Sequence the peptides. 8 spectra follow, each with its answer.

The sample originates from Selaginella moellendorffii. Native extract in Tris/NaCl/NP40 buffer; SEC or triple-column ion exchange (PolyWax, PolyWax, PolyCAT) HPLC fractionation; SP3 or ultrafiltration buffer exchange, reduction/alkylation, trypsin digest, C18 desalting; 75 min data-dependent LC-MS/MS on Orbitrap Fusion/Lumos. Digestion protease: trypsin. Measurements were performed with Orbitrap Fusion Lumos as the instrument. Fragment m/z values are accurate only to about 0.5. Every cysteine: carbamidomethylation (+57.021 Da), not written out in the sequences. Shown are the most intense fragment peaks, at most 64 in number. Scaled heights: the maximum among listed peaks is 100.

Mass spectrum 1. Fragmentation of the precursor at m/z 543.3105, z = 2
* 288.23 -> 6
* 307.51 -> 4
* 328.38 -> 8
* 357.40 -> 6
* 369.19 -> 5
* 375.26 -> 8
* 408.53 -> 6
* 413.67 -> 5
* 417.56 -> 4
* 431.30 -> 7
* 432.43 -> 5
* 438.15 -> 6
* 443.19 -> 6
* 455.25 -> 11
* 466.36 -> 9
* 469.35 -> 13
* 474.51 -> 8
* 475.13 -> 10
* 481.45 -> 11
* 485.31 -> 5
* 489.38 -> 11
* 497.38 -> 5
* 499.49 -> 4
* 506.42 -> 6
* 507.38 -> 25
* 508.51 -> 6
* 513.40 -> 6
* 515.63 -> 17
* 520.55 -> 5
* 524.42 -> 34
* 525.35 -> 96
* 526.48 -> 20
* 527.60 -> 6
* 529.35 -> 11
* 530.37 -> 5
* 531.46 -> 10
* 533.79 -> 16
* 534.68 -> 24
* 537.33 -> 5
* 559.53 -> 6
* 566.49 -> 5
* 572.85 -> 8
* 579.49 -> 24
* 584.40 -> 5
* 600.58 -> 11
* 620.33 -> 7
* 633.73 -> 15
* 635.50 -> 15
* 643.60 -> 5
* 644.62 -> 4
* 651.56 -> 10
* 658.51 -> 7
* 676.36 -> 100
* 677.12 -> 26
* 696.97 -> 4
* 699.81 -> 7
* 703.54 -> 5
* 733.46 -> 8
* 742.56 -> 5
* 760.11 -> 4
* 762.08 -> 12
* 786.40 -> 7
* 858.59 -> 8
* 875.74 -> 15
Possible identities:
1) (pyro)-QLQILQGFR (prob. 0.90)
Calculated monoisotopic mass: 1084.6029 Da; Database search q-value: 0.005
Peak annotations:
mz,ion
466.36,b4
507.38,y4
508.51,y4 M+1
534.68,parent-H2O^2+
579.49,b5
733.46,y6

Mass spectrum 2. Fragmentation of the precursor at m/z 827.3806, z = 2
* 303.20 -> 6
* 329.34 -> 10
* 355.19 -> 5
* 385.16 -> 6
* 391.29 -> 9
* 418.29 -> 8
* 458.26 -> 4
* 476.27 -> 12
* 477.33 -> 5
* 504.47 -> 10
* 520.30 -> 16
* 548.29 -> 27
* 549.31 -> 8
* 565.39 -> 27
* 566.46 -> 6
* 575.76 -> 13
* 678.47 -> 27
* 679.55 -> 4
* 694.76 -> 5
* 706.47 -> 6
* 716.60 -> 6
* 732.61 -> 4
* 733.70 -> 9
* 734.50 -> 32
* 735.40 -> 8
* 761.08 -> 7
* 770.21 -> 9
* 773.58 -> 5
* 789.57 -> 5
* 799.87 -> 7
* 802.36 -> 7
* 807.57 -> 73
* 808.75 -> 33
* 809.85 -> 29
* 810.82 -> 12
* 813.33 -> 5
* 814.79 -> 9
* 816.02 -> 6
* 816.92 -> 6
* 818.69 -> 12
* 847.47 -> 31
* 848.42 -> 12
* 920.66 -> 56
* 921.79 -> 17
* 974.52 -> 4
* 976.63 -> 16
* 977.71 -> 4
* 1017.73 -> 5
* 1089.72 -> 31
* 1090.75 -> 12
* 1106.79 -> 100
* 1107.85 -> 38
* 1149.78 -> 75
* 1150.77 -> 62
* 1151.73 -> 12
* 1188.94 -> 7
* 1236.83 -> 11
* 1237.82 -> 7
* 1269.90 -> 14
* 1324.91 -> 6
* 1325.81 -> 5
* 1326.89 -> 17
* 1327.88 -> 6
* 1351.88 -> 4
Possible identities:
1) DPDGYWIEIFDAGR (prob. 0.99)
Calculated monoisotopic mass: 1652.7471 Da; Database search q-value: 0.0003
Peak annotations:
mz,ion
303.20,y3
385.16,b4
418.29,y4
520.30,a5
548.29,b5
549.31,b5 M+1
565.39,y5
566.46,y5 M+1
678.47,y6
679.55,y6 M+1
706.47,a6
716.60,b6-H2O
734.50,b6
735.40,b6 M+1
770.21,y13^2+
789.57,y7-H2O
807.57,y7
808.75,y7 M+1
818.69,parent-H2O^2+
847.47,b7
848.42,b7 M+1
920.66,y8
921.79,y8 M+1
976.63,b8
977.71,b8 M+1
1089.72,b9
1090.75,b9 M+1
1106.79,y9
1107.85,y9 M+1
1236.83,b10
1237.82,b10 M+1
1269.90,y10
1326.89,y11
1327.88,y11 M+1
1351.88,b11

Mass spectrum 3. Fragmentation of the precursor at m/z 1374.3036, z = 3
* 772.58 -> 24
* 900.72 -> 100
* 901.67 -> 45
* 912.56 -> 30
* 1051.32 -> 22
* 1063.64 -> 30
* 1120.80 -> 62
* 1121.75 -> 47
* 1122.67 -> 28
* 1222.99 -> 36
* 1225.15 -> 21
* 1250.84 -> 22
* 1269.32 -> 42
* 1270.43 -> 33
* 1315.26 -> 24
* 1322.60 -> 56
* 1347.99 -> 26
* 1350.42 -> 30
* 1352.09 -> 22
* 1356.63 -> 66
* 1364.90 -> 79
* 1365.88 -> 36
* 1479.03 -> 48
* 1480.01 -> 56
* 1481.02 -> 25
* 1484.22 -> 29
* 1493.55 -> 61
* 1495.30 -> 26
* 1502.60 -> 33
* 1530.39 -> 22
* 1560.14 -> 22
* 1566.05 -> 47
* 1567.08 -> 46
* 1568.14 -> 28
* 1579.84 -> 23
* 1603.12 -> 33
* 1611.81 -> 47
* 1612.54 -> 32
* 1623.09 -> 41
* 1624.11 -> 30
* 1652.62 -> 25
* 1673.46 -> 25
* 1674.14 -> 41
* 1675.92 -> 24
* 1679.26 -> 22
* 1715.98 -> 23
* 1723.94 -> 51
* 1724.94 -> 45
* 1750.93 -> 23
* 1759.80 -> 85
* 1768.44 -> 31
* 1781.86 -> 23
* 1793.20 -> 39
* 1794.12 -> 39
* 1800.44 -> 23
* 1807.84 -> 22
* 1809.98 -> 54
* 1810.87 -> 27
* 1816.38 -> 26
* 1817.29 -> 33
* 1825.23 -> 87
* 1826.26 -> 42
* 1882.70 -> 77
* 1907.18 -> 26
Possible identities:
1) SAIMTTATTQDDEKEGILDYDGSLSNPFGYGAGQIDPSR (prob. 0.90)
Calculated monoisotopic mass: 4119.8855 Da; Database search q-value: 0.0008; Source protein: Peptidase S8/S53 domain-containing protein (SELMODRAFT_187138, D8TBN0)
Peak annotations:
mz,ion
772.58,y7
900.72,y9
901.67,y9 M+1
1051.32,y20^2+
1063.64,y10
1120.80,y11
1347.99,y13-NH3 or b13-H2O
1364.90,y13
1479.03,y14
1566.05,y15
1567.08,y15 M+1
1679.26,y16
1793.20,b17
1794.12,b17 M+1

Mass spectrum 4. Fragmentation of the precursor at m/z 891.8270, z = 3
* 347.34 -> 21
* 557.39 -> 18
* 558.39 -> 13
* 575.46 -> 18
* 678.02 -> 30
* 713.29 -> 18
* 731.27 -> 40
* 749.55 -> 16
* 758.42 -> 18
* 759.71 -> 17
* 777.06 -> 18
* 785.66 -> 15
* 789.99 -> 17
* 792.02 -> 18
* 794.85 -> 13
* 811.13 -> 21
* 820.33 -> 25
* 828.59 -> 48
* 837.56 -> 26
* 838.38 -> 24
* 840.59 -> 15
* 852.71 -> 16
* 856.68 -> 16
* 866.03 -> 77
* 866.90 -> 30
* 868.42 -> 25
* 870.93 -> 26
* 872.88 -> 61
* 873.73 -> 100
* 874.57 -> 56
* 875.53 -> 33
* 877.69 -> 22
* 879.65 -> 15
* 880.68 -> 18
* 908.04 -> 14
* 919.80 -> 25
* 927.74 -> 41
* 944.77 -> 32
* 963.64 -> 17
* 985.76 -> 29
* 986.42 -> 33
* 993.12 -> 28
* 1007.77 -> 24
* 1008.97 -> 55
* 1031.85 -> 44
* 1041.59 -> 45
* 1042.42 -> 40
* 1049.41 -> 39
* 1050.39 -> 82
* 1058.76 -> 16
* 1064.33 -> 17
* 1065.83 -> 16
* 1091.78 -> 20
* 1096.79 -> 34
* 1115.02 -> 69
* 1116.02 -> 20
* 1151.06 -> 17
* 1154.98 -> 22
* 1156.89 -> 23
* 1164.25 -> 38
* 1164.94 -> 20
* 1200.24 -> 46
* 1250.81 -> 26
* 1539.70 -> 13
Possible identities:
1) SINM(ox)IPGVVESGLFVGIANTVLVATR (prob. 0.90)
Calculated monoisotopic mass: 2672.4571 Da; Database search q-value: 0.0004
Peak annotations:
mz,ion
347.34,y3
557.39,b5-H2O
575.46,b5
731.27,b14^2+
759.71,y7
828.59,b8
856.68,y8-NH3 or b17-H2O^2+
873.73,y8
874.57,y8 M+1
927.74,b9
944.77,y9
1008.97,b20^2+
1049.41,b21-H2O^2+
1050.39,y21^2+
1096.79,y11-H2O
1115.02,b22^2+
1164.25,b23^2+

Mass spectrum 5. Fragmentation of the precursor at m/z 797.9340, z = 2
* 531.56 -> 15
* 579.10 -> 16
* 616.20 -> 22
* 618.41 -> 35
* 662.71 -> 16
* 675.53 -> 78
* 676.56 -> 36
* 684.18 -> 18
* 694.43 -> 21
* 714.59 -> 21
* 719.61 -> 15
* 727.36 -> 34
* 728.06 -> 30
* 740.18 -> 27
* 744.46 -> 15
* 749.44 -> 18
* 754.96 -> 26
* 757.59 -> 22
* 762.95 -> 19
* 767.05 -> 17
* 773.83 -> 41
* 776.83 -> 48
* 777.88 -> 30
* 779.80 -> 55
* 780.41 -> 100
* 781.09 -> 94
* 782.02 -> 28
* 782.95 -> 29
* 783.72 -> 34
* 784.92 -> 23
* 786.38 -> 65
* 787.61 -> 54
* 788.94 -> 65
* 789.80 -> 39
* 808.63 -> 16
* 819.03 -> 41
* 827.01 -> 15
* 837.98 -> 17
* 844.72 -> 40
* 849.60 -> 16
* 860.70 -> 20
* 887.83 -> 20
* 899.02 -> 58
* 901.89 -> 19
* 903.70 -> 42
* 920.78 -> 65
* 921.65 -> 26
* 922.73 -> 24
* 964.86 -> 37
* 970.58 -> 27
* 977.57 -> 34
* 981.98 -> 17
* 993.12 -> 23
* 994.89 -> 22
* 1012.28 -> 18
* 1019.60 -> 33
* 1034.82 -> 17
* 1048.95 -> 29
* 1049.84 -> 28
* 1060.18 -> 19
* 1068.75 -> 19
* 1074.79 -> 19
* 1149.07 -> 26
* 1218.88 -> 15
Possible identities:
1) GYNIVFLIGGDGTLR (prob. 0.90)
Calculated monoisotopic mass: 1593.8515 Da; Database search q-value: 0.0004; Source protein: ATP-dependent 6-phosphofructokinase (PFK, D8QW81)
Peak annotations:
mz,ion
618.41,y6
675.53,y7
676.56,y7 M+1
694.43,b6
788.94,parent-H2O^2+
920.78,b8
921.65,b8 M+1
977.57,b9
1034.82,b10

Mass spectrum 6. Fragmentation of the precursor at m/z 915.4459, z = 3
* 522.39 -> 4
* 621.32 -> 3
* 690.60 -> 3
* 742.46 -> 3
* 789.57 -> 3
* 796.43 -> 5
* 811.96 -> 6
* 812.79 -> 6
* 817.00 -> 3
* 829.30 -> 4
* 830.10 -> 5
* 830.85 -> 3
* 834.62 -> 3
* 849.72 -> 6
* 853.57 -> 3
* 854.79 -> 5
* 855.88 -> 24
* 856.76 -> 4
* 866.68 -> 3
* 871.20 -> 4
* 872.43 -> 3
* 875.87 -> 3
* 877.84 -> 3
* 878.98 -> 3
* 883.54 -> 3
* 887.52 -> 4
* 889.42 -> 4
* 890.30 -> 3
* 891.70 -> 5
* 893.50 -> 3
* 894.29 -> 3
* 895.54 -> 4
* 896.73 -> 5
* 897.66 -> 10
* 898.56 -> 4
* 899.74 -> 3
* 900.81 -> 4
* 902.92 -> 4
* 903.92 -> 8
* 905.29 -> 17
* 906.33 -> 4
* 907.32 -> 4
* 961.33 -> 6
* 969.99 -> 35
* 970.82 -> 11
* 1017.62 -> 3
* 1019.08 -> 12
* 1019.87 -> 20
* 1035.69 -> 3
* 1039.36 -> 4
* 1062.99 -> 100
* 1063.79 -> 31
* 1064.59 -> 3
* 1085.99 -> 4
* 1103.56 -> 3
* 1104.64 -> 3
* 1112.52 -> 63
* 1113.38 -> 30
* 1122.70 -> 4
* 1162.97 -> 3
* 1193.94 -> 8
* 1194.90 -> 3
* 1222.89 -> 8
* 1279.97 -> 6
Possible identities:
1) GEDGYVSVEVSPLLAHETDETLNAAK (prob. 0.90)
Calculated monoisotopic mass: 2743.3188 Da; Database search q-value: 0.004
Peak annotations:
mz,ion
621.32,b6
811.96,y15^2+
855.88,y16^2+
905.29,y17^2+
969.99,y18^2+
1019.08,y19^2+
1062.99,y20^2+
1112.52,y21^2+
1193.94,y22^2+

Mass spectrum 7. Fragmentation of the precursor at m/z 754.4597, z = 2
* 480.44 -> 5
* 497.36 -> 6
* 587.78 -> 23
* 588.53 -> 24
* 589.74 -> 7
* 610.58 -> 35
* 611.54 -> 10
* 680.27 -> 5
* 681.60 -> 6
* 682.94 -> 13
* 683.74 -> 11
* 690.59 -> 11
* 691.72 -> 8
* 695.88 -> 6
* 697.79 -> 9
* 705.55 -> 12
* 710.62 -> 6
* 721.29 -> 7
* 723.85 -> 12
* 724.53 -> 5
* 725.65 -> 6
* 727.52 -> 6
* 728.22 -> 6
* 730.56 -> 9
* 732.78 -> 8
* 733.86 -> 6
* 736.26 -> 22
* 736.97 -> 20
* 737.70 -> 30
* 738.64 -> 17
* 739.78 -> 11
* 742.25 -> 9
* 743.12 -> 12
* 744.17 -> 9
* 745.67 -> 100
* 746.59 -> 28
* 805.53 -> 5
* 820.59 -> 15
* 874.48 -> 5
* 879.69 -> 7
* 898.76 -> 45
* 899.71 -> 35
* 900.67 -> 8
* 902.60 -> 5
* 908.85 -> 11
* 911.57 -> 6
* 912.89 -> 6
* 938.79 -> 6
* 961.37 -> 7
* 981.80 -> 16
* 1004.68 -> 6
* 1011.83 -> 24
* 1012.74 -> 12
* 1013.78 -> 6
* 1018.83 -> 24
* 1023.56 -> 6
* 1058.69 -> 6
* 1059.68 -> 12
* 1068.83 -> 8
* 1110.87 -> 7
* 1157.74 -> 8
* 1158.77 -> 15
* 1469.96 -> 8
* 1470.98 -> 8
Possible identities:
1) VGIQVLPLTPITEK (prob. 0.90)
Calculated monoisotopic mass: 1506.9021 Da; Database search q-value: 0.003
Peak annotations:
mz,ion
480.44,b5-NH3
610.58,b6
611.54,b6 M+1
690.59,b7-NH3
745.67,parent-H2O^2+
820.59,b8
898.76,y8
1011.83,y9
1012.74,y9 M+1
1018.83,b10
1110.87,y10

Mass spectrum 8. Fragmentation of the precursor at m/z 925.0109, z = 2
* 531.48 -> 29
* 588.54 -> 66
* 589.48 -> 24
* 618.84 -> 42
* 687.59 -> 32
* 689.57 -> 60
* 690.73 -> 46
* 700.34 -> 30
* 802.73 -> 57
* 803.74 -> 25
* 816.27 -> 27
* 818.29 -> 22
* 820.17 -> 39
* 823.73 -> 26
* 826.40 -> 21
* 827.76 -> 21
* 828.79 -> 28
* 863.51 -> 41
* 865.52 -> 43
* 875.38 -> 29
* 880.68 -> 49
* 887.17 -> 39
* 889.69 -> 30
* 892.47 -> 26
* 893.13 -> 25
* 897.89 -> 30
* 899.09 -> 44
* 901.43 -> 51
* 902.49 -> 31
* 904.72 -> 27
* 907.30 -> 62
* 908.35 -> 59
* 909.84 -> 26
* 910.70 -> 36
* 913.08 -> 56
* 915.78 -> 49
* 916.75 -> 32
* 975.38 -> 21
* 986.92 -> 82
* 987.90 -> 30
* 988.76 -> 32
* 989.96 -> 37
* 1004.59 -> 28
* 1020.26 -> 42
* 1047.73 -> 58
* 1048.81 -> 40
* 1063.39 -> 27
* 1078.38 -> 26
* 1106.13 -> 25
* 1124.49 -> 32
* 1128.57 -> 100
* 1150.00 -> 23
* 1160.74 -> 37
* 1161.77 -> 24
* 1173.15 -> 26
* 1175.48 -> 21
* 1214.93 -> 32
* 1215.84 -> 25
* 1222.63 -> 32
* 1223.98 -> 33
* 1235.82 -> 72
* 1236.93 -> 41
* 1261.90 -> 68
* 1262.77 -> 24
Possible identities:
1) TQYLEDIAILTGGTVVR (prob. 0.90)
Calculated monoisotopic mass: 1847.9993 Da; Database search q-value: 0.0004
Peak annotations:
mz,ion
531.48,y5
588.54,y6
589.48,y6 M+1
689.57,y7
802.73,y8
803.74,y8 M+1
863.51,b7
915.78,y9
916.75,y9 M+1
986.92,y10
987.90,y10 M+1
1047.73,b9
1048.81,b9 M+1
1160.74,b10
1161.77,b10 M+1
1214.93,y12
1215.84,y12 M+1
1261.90,b11
1262.77,b11 M+1